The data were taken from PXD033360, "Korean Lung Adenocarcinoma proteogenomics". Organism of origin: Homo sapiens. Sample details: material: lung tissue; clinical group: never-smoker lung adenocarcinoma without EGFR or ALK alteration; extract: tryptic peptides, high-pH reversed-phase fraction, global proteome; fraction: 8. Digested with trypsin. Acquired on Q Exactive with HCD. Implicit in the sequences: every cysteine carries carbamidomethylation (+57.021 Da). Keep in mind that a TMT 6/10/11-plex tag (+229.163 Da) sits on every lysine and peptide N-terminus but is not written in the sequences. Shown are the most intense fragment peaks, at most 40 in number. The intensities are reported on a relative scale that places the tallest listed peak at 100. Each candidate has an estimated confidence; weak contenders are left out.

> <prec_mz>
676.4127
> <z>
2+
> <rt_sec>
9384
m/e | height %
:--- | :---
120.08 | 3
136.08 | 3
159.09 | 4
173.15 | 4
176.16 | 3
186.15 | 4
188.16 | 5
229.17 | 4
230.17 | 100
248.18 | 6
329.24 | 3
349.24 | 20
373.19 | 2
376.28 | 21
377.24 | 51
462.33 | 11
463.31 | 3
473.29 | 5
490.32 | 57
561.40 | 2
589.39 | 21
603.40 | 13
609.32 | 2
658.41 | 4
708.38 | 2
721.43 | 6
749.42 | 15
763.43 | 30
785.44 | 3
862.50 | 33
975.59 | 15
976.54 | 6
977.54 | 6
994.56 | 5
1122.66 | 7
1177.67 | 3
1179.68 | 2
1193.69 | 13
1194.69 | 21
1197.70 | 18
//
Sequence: FIVCLNK
Conf.: 99%
Lower-ranked matches: none close
Mods: only the fixed ones
Theoretical neutral mass: 1350.8099 Da
Precursor mass error: +0.7 ppm
Matched intensity: 77%
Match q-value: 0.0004
Source protein: DNA-dependent protein kinase catalytic subunit (PRKDC, P78527)
Organism: Homo sapiens
Residues the ladder does not order: none
Annotation:
| m/z | ion |
|---|---|
| 120.08 | immonium F |
| 230.17 | intact tag |
| 349.24 | a1 |
| 373.19 | IVC internal |
| 376.28 | y1 |
| 377.24 | b1 |
| 462.33 | a2 |
| 473.29 | y2-NH3 |
| 490.32 | b2 |
| 561.40 | a3 |
| 589.39 | b3 |
| 603.40 | y3 |
| 721.43 | a4 |
| 749.42 | b4 |
| 763.43 | y4 |
| 862.50 | b5 |
| 975.59 | y6 |
| 976.54 | b6 |